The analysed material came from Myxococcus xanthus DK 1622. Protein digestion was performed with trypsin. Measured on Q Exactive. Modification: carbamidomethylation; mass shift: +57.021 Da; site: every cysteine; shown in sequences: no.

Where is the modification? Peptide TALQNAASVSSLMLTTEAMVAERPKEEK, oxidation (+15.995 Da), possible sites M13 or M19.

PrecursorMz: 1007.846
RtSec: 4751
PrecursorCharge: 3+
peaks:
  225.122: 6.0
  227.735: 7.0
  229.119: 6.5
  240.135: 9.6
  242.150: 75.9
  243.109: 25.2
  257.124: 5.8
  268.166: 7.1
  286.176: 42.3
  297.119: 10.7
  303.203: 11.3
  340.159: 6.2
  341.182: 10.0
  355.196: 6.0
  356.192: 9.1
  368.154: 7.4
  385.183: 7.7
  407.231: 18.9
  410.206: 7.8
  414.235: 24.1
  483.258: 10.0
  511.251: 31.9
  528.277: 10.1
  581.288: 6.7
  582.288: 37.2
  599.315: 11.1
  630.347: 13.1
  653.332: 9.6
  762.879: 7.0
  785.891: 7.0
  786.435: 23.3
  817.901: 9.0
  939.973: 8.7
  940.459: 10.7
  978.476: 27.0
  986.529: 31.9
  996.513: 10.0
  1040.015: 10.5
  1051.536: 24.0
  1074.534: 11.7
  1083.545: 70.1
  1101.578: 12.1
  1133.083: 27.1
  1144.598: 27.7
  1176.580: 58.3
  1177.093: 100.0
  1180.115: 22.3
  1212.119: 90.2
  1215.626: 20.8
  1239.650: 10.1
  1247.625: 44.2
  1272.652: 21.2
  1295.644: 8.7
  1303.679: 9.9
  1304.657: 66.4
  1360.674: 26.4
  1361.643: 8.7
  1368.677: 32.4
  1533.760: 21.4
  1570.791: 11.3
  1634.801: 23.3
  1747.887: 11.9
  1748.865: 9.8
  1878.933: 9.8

TALQNAASVSSLMLTTEAM(ox)VAERPKEEK, modified at M19. When tested against y13 at 1533.760, y14 at 1634.801 and y15 at 1747.887, the placement at M19 holds and the placement at M13 does not.

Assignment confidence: confident, 99%
Ions assigned:
* 242.150 = int(LQ)
* 243.109 = int(QN)
* 257.124 = int(NAA)
* 268.166 = b3-H2O
* 286.176 = b3
* 355.196 = int(PKE)
* 356.192 = int(LQN)
* 385.183 = int(QNAA)
* 414.235 = b4
* 511.251 = b5-NH3
* 528.277 = b5
* 582.288 = b6-NH3
* 599.315 = b6
* 630.347 = y5
* 653.332 = b7-NH3
* 786.435 = y6
* 817.901 = y14^2
* 939.973 = y16^2
* 986.529 = y8
* 996.513 = y17^2
* 1040.015 = y18^2
* 1074.534 = y19-H2O^2
* 1083.545 = y19^2
* 1133.083 = y20^2
* 1144.598 = y21-CH4SO^2
* 1176.580 = y21^2
* 1180.115 = y22-CH4SO^2
* 1212.119 = y22^2
* 1215.626 = y10-NH3
* 1247.625 = y23^2
* 1272.652 = y24-CH4SO^2
* 1295.644 = y24-H2O^2
* 1303.679 = y11
* 1304.657 = y24^2
* 1368.677 = y25^2
* 1533.760 = y13
* 1634.801 = y14
* 1747.887 = y15
* 1878.933 = y16